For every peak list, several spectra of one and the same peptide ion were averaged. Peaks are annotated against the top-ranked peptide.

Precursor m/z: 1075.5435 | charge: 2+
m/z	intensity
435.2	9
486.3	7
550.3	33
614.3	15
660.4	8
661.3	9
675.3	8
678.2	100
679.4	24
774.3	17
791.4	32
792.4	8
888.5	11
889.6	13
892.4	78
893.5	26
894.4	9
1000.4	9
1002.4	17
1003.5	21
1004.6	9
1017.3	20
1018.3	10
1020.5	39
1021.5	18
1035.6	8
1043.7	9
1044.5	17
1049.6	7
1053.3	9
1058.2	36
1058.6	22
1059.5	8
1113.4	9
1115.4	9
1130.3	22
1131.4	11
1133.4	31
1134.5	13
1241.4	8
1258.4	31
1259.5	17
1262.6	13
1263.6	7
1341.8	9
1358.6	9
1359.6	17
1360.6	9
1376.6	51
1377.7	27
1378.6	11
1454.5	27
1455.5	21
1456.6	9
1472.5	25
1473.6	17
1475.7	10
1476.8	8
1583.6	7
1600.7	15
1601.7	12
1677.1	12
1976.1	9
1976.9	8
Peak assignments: 435.2 is y3 +M(+15.99)LR | 550.3 is y4 +D | 678.2 is y5 +Q | 791.4 is y6 +I | 892.4 is y7 +T | 1020.5 is y8 +Q | 1133.4 is y9 +L | 1262.6 is y10 +E | 1376.6 is y11 +N | 1475.7 is y12 +V | 675.3 is b6 | 774.3 is b7 +V | 888.5 is b8 +N | 1017.3 is b9 +E | 1130.3 is b10 +L | 1258.4 is b11 +Q | 1359.6 is b12 +T | 1472.5 is b13 +I | 1600.7 is b14 +Q | 1976.1 is b17 +DM(+15.99)L | 660.4 is y5-H2O | 661.3 is y5-NH3 | 1002.4 is y8-H2O | 1003.5 is y8-NH3 | 1115.4 is y9-H2O | 1358.6 is y11-H2O | 1000.4 is b9-NH3 | 1113.4 is b10-NH3 | 1241.4 is b11-NH3 | 1454.5 is b13-H2O | 1583.6 is b14-NH3 | 792.4 is y6 iso1 | 893.5 is y7 iso1 | 1004.6 is y8-NH3 iso1 | 1018.3 is b9 iso1 | 1021.5 is y8 iso1 | 1131.4 is b10 iso1 | 1134.5 is y9 iso1 | 1259.5 is b11 iso1 | 1263.6 is y10 iso1 | 1360.6 is b12 iso1 | 1377.7 is y11 iso1 | 1455.5 is b13-H2O iso1 | 1473.6 is b13 iso1 | 1476.8 is y12 iso1 | 1601.7 is b14 iso1 | 1976.9 is b17 iso1
Top candidate: IFVDEAVNELQTIQDM(+15.99)LR [0.99]
Modifications: oxidation on M16
Molecular formula: C93H152N24O32S
Calculated mass: 2149.0725 Da
Protein match: Ribosomal protein uL3 glutamine methyltransferase (prmB, P39199)
Protein positions: 4-21
Species: Escherichia coli
Order not fixed by the main ion series: I1-A6, M16-L17

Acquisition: Sample origin: Escherichia coli. The fragmentation method was CID. Fragments were measured at unit resolution, so match them within 0.5 m/z.